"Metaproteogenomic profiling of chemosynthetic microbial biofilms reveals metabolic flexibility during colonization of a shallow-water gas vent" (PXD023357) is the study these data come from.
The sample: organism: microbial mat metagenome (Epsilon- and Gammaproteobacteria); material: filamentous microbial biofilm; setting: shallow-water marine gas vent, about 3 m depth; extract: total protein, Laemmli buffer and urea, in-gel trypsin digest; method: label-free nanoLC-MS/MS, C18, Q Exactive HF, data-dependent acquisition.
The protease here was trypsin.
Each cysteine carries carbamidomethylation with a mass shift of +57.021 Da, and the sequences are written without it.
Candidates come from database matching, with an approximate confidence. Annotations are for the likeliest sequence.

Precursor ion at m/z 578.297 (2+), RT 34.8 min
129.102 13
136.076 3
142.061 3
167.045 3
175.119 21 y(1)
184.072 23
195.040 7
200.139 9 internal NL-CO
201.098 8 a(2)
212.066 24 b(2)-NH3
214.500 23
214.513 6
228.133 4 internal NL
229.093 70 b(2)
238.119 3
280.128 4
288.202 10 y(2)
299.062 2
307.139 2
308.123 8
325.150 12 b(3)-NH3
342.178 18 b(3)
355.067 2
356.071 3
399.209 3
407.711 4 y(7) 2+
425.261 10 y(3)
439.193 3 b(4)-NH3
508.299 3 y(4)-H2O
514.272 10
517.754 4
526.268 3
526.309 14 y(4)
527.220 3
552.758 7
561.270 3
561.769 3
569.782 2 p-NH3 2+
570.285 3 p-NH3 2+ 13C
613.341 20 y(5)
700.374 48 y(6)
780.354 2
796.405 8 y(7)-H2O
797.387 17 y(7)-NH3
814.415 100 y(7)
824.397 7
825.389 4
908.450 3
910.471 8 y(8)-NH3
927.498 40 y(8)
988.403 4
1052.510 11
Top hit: NNLNSSTHIR (0.99)
Modified residues: none; Calculated mass: 1154.5792 Da; Explained intensity: 73%; Bonds covered: 8 of 9; Observed mass: 1154.579 Da